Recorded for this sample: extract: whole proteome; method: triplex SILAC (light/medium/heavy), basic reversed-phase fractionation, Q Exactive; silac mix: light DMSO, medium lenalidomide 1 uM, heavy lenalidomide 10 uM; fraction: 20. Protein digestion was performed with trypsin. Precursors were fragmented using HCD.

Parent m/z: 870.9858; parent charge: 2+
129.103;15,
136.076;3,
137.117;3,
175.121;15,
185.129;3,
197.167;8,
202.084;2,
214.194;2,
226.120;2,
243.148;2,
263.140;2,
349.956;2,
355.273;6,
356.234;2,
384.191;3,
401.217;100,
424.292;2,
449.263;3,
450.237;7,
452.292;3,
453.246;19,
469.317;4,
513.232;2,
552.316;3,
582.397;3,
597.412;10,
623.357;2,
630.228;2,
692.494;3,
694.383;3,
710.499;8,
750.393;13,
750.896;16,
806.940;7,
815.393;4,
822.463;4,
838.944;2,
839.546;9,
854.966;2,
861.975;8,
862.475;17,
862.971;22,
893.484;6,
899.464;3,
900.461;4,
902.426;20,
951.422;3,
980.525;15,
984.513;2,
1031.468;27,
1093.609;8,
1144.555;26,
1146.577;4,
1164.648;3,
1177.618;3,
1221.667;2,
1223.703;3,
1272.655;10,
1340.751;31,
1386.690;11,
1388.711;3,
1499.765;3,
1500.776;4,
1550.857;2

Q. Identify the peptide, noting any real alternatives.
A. KILNKIESGELDPER, probability 0.99

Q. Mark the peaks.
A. 175.12: y1, 401.22: y3, 815.39: y7, 902.43: y8, 1031.47: y9, 1144.56: y10, 1272.66: y11, 1386.69: y12, 1499.77: y13, 750.39: y13²⁺, 806.94: y14²⁺, 355.27: b3, 469.32: b4, 597.41: b5, 710.50: b6, 839.55: b7, 1340.75: b12, 384.19: y3-NH3, 452.29: b4-NH3, 692.49: b6-H2O, 214.19: a2, 861.98: parent-H2O²⁺, 862.48: parent-NH3²⁺, 243.15: int NK, 356.23: int LNK, 750.90: y13²⁺+i, 862.97: parent-NH3²⁺+i, 1500.78: y13+i

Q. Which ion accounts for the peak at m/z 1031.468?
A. m/z 1031.468 = y9; the last 9 residues (ESGELDPER), charge 1+.